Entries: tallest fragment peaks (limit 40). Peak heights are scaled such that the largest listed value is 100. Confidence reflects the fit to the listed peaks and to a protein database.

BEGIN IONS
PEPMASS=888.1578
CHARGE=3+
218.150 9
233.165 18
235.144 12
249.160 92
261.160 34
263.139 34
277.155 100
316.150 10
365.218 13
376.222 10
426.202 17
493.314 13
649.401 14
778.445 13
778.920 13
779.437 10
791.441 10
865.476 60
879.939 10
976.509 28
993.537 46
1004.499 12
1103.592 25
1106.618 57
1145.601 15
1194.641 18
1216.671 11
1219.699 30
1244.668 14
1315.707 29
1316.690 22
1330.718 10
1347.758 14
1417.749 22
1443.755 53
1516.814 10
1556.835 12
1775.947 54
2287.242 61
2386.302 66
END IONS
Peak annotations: y2 = 218.150; a2 = 249.160; b2 = 277.155; y3 = 365.218; b3 = 376.222; y4 = 493.314; y6 = 649.401; y7 = 778.445; b14(2+) = 778.920; b7 = 791.441; y8 = 865.476; y9-NH3 = 976.509; y9 = 993.537; y10 = 1106.618; b10 = 1145.601; a11 = 1216.671; y11 = 1219.699; b11 = 1244.668; b12 = 1315.707; y12-NH3 = 1330.718; y12 = 1347.758; b13 = 1443.755; b14 = 1556.835; y21 = 2287.242; y22 = 2386.302
Best hit: YLVGTTRPEQVAQLLQSEGVKFAK (confidence 99%)
Calculated monoisotopic mass: 2661.4490 Da
Mass error: +1.0 ppm
Share of listed intensity explained: 72%
Cleavages seen: 15 of 23
Taxon: Nitrososphaera viennensis
Measured neutral mass: 2661.452 Da

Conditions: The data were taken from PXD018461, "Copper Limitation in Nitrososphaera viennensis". Sampled organism(s): Nitrososphaera viennensis EN76. Recorded for this sample: strain: EN76; material: cells; treatment: copper limitation (TETA chelator); time: 13 days; extract: TRIzol protein extract. For digestion, trypsin was used. Acquired on Q Exactive Plus. The software merged each recognised isotope cluster into one peak at charge 1.